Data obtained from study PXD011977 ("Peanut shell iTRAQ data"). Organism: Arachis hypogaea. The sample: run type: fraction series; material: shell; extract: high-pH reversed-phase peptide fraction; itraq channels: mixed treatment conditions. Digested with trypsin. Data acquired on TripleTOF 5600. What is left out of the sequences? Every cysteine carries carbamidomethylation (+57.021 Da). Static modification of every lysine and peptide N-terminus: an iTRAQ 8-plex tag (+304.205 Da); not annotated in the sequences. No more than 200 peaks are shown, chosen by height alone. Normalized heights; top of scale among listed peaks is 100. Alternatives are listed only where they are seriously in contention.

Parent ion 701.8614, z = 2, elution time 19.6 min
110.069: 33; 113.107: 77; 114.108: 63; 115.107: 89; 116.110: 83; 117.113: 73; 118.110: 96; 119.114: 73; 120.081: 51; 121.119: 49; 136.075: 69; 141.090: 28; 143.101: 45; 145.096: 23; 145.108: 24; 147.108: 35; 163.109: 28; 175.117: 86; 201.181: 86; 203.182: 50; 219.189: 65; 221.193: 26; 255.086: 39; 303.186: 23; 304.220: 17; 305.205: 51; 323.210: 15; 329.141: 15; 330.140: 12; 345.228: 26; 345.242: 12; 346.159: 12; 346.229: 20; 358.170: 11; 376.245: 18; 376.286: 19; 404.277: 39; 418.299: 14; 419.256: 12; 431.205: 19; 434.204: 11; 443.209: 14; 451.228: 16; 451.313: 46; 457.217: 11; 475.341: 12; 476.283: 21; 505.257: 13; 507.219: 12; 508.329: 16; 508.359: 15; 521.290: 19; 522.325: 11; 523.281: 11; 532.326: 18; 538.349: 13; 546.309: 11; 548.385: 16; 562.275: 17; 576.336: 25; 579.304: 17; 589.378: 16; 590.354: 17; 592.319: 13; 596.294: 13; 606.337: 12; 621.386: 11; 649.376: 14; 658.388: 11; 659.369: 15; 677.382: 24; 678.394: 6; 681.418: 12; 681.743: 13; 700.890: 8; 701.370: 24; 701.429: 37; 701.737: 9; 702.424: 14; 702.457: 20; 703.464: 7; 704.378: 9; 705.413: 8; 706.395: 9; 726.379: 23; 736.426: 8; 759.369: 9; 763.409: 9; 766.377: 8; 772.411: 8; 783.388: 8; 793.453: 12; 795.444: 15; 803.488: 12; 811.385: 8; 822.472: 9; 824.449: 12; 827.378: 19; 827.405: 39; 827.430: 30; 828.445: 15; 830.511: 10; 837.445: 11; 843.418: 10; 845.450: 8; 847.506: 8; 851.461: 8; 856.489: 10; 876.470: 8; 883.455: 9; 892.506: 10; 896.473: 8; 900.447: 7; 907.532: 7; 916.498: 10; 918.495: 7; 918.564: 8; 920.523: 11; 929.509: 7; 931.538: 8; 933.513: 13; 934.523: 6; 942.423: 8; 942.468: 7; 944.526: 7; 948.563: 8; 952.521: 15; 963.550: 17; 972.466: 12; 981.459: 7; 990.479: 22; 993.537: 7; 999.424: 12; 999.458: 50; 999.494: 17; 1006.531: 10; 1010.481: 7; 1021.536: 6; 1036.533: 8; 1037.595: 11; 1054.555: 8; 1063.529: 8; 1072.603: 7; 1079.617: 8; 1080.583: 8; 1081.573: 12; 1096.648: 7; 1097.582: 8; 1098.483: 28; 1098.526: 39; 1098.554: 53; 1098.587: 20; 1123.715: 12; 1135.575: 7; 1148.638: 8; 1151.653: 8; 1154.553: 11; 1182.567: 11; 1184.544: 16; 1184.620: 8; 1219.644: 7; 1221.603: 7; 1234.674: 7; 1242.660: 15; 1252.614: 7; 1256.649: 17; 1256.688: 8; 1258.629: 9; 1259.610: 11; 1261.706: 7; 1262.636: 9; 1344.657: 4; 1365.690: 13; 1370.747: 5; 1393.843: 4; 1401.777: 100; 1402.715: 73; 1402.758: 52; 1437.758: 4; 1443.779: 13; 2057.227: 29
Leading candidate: VGDTFQFER, firm
Formula: C56[13C]7H95N16[15N]O19 | Monoisotopic mass: 1401.7195 Da | Error: -8.0 ppm | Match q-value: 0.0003 | Protein: glutamine--tRNA ligase (Ahy_A09g042055, A0A445BEK9) | Protein positions: 754-762 | Organism: Arachis hypogaea | Order not fixed by the main ion series: F7-E8
Fragment annotation: tag reporter (113.107), tag reporter (114.108), tag reporter (115.107), tag reporter (116.110), tag reporter (117.113), tag reporter (118.110), tag reporter (119.114), tag reporter (121.119), y1 (175.117), a1 (376.286), b1 (404.277), y3-17 (434.204), y3 (451.228), y4-17 (562.275), b3 (576.336), b4-18 (659.369), b4 (677.382), b5 (824.449), y6 (827.405), y7 (942.423), b6 (952.521), y8-18 (981.459), y8 (999.458), b7-18 (1081.573)